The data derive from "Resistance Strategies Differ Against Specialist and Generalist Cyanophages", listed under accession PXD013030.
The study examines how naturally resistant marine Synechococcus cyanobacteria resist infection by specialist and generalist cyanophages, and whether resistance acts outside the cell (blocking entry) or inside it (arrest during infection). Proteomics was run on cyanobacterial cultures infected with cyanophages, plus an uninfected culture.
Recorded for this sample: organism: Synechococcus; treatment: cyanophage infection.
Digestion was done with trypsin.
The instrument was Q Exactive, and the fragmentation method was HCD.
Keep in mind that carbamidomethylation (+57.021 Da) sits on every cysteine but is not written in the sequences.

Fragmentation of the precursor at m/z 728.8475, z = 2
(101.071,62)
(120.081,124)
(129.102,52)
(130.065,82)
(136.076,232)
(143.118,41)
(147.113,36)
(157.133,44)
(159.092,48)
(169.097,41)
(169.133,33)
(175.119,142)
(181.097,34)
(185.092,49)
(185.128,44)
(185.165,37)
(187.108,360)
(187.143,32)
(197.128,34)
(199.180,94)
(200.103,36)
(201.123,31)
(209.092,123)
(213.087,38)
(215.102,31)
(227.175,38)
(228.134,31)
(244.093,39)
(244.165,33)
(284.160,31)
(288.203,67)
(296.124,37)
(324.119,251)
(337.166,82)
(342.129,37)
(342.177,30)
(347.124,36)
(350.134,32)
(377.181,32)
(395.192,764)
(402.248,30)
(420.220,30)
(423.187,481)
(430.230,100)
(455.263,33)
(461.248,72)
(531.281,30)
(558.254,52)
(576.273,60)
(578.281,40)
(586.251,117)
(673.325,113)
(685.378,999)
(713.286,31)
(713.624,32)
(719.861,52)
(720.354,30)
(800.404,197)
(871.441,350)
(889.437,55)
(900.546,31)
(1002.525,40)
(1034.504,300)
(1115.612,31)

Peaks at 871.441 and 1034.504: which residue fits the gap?
Between the peaks lies a gap of 163.063, matching tyrosine (Y), for which the residue mass is 163.063.

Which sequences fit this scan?
(-17.03)-QPDVYADPWNLR
Reliability: 0.99

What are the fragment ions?
101.071 [imm(Q)] | 136.076 [imm(Y)] | 159.092 [imm(W)] | 175.119 [y1+] | 181.097 [a2+] | 185.092 [internal PD-CO] | 187.108 [internal DV-CO] | 209.092 [b2+] | 213.087 [internal PD] | 215.102 [internal DV] | 228.134 [internal NL] | 288.203 [y2+] | 296.124 [a3+] | 324.119 [b3+] | 350.134 [internal YAD] | 395.192 [a4+] | 402.248 [y3+] | 423.187 [b4+] | 558.254 [a5+] | 586.251 [b5+] | 673.325 [y11++] | 685.378 [y5+] | 800.404 [y6+] | 871.441 [y7+] | 1034.504 [y8+]

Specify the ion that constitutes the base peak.
At m/z 685.378: y5+, corresponding to the last 5 residues (PWNLR), charge 1+.

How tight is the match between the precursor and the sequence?
Theoretical m/z 728.8464; mass error +1.5 ppm.